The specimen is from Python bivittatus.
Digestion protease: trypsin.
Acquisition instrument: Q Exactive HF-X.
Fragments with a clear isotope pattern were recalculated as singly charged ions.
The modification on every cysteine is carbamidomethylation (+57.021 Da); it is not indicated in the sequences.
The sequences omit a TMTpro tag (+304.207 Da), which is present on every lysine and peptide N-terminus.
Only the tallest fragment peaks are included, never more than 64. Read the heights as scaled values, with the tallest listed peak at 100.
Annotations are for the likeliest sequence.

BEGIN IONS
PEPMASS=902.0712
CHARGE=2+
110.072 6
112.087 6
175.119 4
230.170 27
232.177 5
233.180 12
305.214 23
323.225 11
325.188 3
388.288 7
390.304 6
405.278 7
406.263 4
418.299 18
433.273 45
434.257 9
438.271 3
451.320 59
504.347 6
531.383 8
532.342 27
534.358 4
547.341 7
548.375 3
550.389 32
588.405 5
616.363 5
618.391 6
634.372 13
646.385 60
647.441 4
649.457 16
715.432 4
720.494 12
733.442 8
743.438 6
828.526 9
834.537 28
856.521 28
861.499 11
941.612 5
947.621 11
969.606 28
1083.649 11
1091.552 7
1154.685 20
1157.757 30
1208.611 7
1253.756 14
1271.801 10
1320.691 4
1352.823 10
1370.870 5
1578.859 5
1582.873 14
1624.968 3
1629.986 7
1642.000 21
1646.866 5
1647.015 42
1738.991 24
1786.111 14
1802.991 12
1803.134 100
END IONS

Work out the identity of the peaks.
y1 (451.320), y2 (550.389), y3 (649.457), y4 (720.494), y5 (834.537), y6 (947.621), y8 (1157.757), y9 (1271.801), y10 (1370.870), b1 (433.273), b2 (532.342), b3 (646.385), b4 (743.438), b5 (856.521), b6 (969.606), b7 (1083.649), b8 (1154.685), b9 (1253.756), b10 (1352.823), a1 (405.278), a2 (504.347), a3 (618.391), a5 (828.526), a6 (941.612), p (1803.134), int. NPL (325.188), int. NPLI (438.271), cleaved tag (305.214)

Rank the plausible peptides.
QVNPLINAVVK
Match confidence: 0.99